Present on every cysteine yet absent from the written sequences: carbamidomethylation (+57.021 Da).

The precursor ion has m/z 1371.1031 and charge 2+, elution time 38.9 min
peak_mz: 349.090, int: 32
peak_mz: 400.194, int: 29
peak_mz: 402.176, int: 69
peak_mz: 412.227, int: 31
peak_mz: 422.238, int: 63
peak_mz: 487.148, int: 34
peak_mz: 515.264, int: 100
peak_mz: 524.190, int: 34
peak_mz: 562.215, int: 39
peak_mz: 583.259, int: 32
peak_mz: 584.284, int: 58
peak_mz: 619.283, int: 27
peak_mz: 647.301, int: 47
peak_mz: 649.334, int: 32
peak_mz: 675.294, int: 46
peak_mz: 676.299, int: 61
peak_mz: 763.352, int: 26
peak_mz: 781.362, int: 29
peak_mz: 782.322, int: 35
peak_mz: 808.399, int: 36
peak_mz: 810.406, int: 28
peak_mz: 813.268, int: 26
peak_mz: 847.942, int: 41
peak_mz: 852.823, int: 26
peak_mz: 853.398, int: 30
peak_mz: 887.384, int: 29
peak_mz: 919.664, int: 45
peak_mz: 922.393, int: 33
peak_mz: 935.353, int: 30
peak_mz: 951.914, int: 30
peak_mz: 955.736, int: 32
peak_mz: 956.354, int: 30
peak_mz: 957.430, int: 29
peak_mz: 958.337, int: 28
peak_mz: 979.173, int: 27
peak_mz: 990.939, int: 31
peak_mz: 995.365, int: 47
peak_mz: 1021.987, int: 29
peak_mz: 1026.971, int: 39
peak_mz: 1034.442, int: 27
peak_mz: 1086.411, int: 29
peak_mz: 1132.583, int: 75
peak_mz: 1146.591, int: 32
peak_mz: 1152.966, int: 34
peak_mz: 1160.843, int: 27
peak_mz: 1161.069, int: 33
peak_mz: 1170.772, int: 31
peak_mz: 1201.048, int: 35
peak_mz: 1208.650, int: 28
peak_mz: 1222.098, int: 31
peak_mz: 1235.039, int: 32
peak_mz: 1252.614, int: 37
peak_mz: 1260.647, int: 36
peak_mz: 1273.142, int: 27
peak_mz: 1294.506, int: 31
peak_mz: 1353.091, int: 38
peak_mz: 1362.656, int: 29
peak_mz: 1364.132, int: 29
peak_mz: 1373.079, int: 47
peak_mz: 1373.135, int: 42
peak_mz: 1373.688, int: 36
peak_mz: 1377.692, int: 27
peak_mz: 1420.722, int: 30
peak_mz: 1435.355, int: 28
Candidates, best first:
- LCQLCPGCGCSSTQPFFGYVGAFK, probability 90%
Mods: only the fixed ones | Elemental formula: C120H177N31O35S4 | Intensity explained: 19% | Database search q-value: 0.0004
Fragment matches:
peak_mz: 349.090, int: 32, id: ?
peak_mz: 400.194, int: 29, id: ?
peak_mz: 402.176, int: 69, id: b(3)
peak_mz: 412.227, int: 31, id: ?
peak_mz: 422.238, int: 63, id: y(4)
peak_mz: 487.148, int: 34, id: ?
peak_mz: 515.264, int: 100, id: b(4)
peak_mz: 524.190, int: 34, id: ?
peak_mz: 562.215, int: 39, id: ?
peak_mz: 583.259, int: 32, id: ?
peak_mz: 584.284, int: 58, id: ?
peak_mz: 619.283, int: 27, id: ?
peak_mz: 647.301, int: 47, id: a(5)
peak_mz: 649.334, int: 32, id: ?
peak_mz: 675.294, int: 46, id: b(5)
peak_mz: 676.299, int: 61, id: ?
peak_mz: 763.352, int: 26, id: ?
peak_mz: 781.362, int: 29, id: ?
peak_mz: 782.322, int: 35, id: ?
peak_mz: 808.399, int: 36, id: ?
peak_mz: 810.406, int: 28, id: ?
peak_mz: 813.268, int: 26, id: ?
peak_mz: 847.942, int: 41, id: ?
peak_mz: 852.823, int: 26, id: ?
peak_mz: 853.398, int: 30, id: ?
peak_mz: 887.384, int: 29, id: ?
peak_mz: 919.664, int: 45, id: ?
peak_mz: 922.393, int: 33, id: ?
peak_mz: 935.353, int: 30, id: ?
peak_mz: 951.914, int: 30, id: ?
peak_mz: 955.736, int: 32, id: ?
peak_mz: 956.354, int: 30, id: ?
peak_mz: 957.430, int: 29, id: ?
peak_mz: 958.337, int: 28, id: ?
peak_mz: 979.173, int: 27, id: ?
peak_mz: 990.939, int: 31, id: ?
peak_mz: 995.365, int: 47, id: ?
peak_mz: 1021.987, int: 29, id: ?
peak_mz: 1026.971, int: 39, id: ?
peak_mz: 1034.442, int: 27, id: ?
peak_mz: 1086.411, int: 29, id: ?
peak_mz: 1132.583, int: 75, id: y(10)
peak_mz: 1146.591, int: 32, id: ?
peak_mz: 1152.966, int: 34, id: ?
peak_mz: 1160.843, int: 27, id: ?
peak_mz: 1161.069, int: 33, id: ?
peak_mz: 1170.772, int: 31, id: ?
peak_mz: 1201.048, int: 35, id: ?
peak_mz: 1208.650, int: 28, id: ?
peak_mz: 1222.098, int: 31, id: ?
peak_mz: 1235.039, int: 32, id: ?
peak_mz: 1252.614, int: 37, id: ?
peak_mz: 1260.647, int: 36, id: y(11)
peak_mz: 1273.142, int: 27, id: ?
peak_mz: 1294.506, int: 31, id: ?
peak_mz: 1353.091, int: 38, id: ?
peak_mz: 1362.656, int: 29, id: ?
peak_mz: 1364.132, int: 29, id: ?
peak_mz: 1373.079, int: 47, id: ?
peak_mz: 1373.135, int: 42, id: ?
peak_mz: 1373.688, int: 36, id: ?
peak_mz: 1377.692, int: 27, id: ?
peak_mz: 1420.722, int: 30, id: ?
peak_mz: 1435.355, int: 28, id: ?

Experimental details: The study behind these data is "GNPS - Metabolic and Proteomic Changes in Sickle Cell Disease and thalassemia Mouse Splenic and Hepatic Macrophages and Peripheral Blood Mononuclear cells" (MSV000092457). The sample material stems from Mus musculus. Experimental condition: material: spleen macrophages; health: beta-thalassemia; genotype: Hbbth3/+ (heterozygous beta1/beta2 globin deletion). Protease: trypsin. The peptides were measured on timsTOF Pro 2.